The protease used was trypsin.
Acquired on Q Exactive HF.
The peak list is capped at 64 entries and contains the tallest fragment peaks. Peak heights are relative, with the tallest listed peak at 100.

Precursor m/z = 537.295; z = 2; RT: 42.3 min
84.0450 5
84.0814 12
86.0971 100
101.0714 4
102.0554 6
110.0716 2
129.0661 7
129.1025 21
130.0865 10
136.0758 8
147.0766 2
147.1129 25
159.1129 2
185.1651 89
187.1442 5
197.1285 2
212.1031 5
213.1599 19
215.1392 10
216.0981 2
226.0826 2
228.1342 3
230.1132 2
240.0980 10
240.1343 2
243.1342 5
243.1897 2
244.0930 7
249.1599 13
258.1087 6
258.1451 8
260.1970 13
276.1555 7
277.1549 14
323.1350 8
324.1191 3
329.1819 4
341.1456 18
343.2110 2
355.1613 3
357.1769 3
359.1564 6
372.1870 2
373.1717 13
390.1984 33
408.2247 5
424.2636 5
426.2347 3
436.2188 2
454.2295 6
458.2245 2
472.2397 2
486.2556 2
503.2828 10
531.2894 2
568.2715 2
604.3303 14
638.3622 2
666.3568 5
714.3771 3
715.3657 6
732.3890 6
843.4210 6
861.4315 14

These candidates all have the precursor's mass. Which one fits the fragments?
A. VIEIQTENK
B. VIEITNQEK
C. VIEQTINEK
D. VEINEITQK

C
b and y ion matches: 5 for A, 5 for B, 8 for C and 2 for D.

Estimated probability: 99%
Identified fragments: 84.0450 E-H2O immonium, 84.0814 K-NH3 immonium, 86.0971 L/I immonium, 101.0714 Q immonium, 102.0554 E immonium, 129.1025 y1-H2O, 130.0865 y1-NH3, 147.1129 y1, 185.1651 a2, 187.1442 internal-TI-CO, 197.1285 internal-TI-H2O, 212.1031 internal-QT-H2O, 213.1599 b2, 215.1392 internal-TI, 216.0981 internal-NE-CO, 226.0826 internal-NE-H2O, 228.1342 internal-IN, 230.1132 internal-QT, 240.0980 internal-EQ-H2O, 243.1342 internal-IE, 244.0930 internal-NE, 258.1087 internal-EQ, 258.1451 y2-H2O, 276.1555 y2, 329.1819 internal-TIN, 341.1456 internal-EQT-H2O, 357.1769 internal-INE, 359.1564 internal-EQT, 372.1870 y3-H2O, 373.1717 y3-NH3, 390.1984 y3, 458.2245 internal-TINE, 472.2397 internal-IEQT, 486.2556 y4-NH3, 503.2828 y4, 604.3303 y5, 714.3771 y6-H2O, 715.3657 y6-NH3, 732.3890 y6, 843.4210 y7-H2O, 861.4315 y7